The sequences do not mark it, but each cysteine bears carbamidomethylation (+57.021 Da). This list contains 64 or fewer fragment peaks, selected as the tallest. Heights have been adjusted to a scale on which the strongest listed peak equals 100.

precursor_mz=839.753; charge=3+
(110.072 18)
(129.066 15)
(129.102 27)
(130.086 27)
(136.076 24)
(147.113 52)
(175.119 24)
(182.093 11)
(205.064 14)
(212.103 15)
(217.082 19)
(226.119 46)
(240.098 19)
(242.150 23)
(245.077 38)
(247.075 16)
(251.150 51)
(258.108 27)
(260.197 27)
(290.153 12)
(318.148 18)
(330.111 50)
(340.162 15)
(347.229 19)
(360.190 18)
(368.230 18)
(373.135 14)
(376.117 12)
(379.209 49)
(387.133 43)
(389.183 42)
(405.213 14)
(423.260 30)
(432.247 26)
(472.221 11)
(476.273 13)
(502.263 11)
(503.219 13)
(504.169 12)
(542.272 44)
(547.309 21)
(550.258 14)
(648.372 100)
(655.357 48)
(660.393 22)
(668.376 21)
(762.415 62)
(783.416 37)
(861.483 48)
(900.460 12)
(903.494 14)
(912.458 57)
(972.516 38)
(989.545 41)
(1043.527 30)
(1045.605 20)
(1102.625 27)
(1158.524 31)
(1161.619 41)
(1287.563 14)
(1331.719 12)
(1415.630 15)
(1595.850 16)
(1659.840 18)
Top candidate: LHQYIQEMDEQIQVNPQYIK (0.99)
Modifications: none
Formula: C112H173N29O35S
Matched intensity: 68%
Bond coverage: 16 of 19
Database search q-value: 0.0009
Observed mass: 2516.237 Da
Residues the ladder does not order: L1-H2, M8-D9, P16-Q17
Annotation: imm(H) at 110.072, y1-H2O at 129.102, y1-NH3 at 130.086, imm(Y) at 136.076, y1 at 147.113, internal NP at 212.103, internal DE-CO at 217.082, internal PQ at 226.119, internal QE-H2O at 240.098, internal IQ at 242.150, internal DE at 245.077, internal MD at 247.075, b2 at 251.150, internal QE at 258.108, y2 at 260.197, internal NPQ at 340.162, internal DEQ at 373.135, internal EMD at 376.117, b3 at 379.209, internal PQY at 389.183, internal QYI at 405.213, y3 at 423.260, internal PQYI at 502.263, b4 at 542.272, y5 at 648.372, b5 at 655.357, y6 at 762.415, b6 at 783.416, y7 at 861.483, b7 at 912.458, y8-NH3 at 972.516, y8 at 989.545, y9 at 1102.625, b9 at 1158.524, b10 at 1287.563, b11 at 1415.630

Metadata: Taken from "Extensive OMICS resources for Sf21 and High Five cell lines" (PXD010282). Organisms in this study: Spodoptera frugiperda and Trichoplusia ni. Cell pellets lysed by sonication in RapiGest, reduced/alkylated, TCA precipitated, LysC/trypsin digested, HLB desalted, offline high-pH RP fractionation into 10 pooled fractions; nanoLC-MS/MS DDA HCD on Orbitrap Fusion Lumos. The sample: strain: Sf21; material: cells; extract: tryptic peptides, high pH reversed-phase prefractionated; method: MaxQuant Andromeda peak list, HCD FTMS. Digest: trypsin. Fragment peaks have been charge-reduced to 1+ wherever their charge could be determined.